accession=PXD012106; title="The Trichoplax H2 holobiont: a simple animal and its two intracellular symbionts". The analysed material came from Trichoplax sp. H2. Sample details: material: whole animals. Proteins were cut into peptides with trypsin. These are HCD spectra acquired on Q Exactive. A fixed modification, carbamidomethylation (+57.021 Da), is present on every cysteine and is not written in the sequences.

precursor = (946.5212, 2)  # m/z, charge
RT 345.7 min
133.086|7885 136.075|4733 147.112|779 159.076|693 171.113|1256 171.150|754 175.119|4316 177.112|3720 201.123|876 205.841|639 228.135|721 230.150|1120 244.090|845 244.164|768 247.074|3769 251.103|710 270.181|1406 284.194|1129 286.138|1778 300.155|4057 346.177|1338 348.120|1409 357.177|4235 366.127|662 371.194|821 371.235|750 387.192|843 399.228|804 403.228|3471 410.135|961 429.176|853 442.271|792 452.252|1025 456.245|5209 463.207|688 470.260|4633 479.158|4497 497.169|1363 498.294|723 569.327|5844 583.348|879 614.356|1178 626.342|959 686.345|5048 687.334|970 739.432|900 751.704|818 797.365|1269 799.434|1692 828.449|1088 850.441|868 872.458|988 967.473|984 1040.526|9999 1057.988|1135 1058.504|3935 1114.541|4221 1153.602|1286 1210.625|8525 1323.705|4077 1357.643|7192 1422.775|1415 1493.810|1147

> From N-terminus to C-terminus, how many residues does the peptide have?
19 residues in total.

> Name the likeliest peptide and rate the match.
IADVAVIGIPDVDAGELPK, firm, 99%

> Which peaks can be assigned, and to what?
mz,ion
147.11,y1
244.16,y2
614.36,y6
828.45,y8
1040.53,y10
1153.60,y11
1210.63,y12
1323.71,y13
1422.78,y14
1493.81,y15
300.16,b3
399.23,b4
470.26,b5
569.33,b6
739.43,b8
452.25,b5-18
244.09,int(DAG)
270.18,int(VAV)
284.19,int(AVI)
286.14,int(ADV)
357.18,int(ADVA)
371.19,int(AGEL)
Looks chimeric with: MDYSIINEGDLTKPCTAEIPADIDR [z=3] - y1 175.12, b2 247.07, y3 403.23, b3 410.14, b4 497.17, y6 686.35, y12 1357.64